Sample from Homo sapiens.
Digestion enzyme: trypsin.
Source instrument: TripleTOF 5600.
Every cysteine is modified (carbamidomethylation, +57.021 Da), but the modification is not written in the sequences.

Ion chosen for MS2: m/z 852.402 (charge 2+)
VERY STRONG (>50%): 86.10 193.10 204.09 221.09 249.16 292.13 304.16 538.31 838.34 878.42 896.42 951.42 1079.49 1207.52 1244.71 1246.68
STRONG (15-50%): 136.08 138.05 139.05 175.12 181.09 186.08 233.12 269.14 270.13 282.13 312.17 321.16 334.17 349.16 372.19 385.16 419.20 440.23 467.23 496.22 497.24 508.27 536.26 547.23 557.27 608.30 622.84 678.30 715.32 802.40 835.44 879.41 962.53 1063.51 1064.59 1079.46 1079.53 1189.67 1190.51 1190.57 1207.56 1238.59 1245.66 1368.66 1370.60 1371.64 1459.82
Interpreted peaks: 86.10 L/I immonium | 136.08 Y immonium | 175.12 y1 | 193.10 a2 | 221.09 b2 | 304.16 y2 | 334.17 b3 | 497.24 b4 | 678.30 y5 | 1079.46 y8 | 1190.51 y9-NH3 | 1207.52 y9 | 1370.60 y10
Suggested sequence: GYLYQQLCCVDER (confidence 0.90)
Mods: only the fixed ones | Theoretical neutral mass: 1702.7443 Da | Bonds covered: 7 of 12 | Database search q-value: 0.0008 | Protein match: Isoform 6 of Plectin (PLEC, Q15149-6) | Species: Homo sapiens